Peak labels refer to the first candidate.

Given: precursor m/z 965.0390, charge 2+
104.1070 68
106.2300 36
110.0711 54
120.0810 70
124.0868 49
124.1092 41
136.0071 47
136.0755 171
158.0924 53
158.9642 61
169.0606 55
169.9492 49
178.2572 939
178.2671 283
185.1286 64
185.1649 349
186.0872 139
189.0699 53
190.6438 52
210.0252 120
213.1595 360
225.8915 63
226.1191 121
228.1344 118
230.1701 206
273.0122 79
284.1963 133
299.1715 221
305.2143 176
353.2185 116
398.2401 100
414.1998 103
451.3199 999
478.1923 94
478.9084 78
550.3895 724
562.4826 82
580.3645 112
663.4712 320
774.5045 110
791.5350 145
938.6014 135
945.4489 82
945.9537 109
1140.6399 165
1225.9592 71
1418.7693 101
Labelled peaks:
ion	m/z
immonium F	120.0810
immonium Y	136.0755
internal AN-CO	158.0924
internal IA	185.1286
a2	185.1649
internal AN	186.0872
b2	213.1595
internal NL	228.1344
b3	284.1963
internal IAN	299.1715
intact tag	305.2143
b4	398.2401
internal ANLD	414.1998
y1	451.3199
internal SDFQ	478.1923
y2	550.3895
y3	663.4712
y4-NH3	774.5045
y4	791.5350
y5	938.6014
Call: VIANLDYSDFQIVK(+304.21)
Estimated confidence: very strong
Competing matches: none found
Mods: a TMTpro tag on K14
Chemical formula: C83[13C]7H142N18[15N]2O26
Calculated monoisotopic mass: 1928.0580 Da
Precursor mass error: +2.8 ppm
Share of listed intensity explained: 58%
Bond coverage: 8 of 13
Stretches of unproven order: V1-I2, L5-D9

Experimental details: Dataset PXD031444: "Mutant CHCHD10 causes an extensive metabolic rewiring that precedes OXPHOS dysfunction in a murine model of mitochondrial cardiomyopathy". The sample analysed here came from Mus musculus. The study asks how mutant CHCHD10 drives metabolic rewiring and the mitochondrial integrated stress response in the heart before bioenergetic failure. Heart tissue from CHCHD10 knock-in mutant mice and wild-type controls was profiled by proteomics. Recorded for this sample: material: heart. Proteins were digested with trypsin. The mass spectrometer used was Orbitrap Fusion Lumos, with HCD as the fragmentation method.